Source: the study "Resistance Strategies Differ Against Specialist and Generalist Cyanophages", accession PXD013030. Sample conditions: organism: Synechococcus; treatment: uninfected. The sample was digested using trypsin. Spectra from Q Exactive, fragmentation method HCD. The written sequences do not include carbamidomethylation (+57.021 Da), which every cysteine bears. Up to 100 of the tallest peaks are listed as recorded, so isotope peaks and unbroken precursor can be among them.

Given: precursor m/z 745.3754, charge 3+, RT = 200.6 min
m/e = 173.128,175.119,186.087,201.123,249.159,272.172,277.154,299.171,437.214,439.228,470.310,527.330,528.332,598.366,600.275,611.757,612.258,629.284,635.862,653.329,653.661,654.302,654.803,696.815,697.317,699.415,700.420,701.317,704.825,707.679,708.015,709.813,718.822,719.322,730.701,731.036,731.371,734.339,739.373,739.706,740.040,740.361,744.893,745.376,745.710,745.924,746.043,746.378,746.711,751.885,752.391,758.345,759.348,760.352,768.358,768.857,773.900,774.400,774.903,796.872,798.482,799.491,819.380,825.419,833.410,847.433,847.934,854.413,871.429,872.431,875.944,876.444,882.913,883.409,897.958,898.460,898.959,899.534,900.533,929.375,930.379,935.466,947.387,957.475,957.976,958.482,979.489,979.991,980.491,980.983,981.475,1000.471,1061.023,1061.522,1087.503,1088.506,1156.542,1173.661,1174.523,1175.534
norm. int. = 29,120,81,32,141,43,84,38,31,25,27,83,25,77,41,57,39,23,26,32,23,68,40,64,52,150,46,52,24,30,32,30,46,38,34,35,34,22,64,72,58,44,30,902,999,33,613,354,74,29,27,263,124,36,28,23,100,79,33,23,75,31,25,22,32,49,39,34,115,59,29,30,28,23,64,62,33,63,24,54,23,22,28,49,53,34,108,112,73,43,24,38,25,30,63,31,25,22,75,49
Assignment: LYYTFPVGENLTVTAGPVVR plus a calcium ion in place of two protons (+37.947 Da), site not determined, probability 90%
Peak assignments: 745.710 (precursor(3+) isotope), 745.376 (precursor(3+)), 746.043 (precursor(3+) 2nd isotope), 746.378 (precursor(3+) 3rd isotope), 699.415 (y7), 249.159 (a2), 175.119 (y1), 979.991 (y18(2+) isotope), 979.489 (y18(2+)), 773.900 (y15(2+)), 277.154 (b2), 527.330 (y5), 774.400 (y15(2+) isotope), 598.366 (y6), 798.482 (y8), 980.491 (y18(2+) 2nd isotope), 739.706 (precursor-H2O(3+) isotope), 739.373 (precursor-H2O(3+)), 897.958 (y17(2+)), 899.534 (y9), 898.460 (y17(2+) isotope), 740.040 (precursor-H2O(3+) 2nd isotope), 847.433 (y16(2+)), 700.420 (y7 isotope), 847.934 (y16(2+) isotope), 898.959 (y17(2+) 2nd isotope), 774.903 (y15(2+) 2nd isotope), 653.329 (y18(3+)), 708.015 (y19(3+) isotope), 799.491 (y8 isotope), 707.679 (y19(3+)), 1061.522 (y19(2+) isotope), 470.310 (y4), 528.332 (y5 isotope), 1061.023 (y19(2+)), 900.533 (y9 isotope), 653.661 (y18(3+) isotope)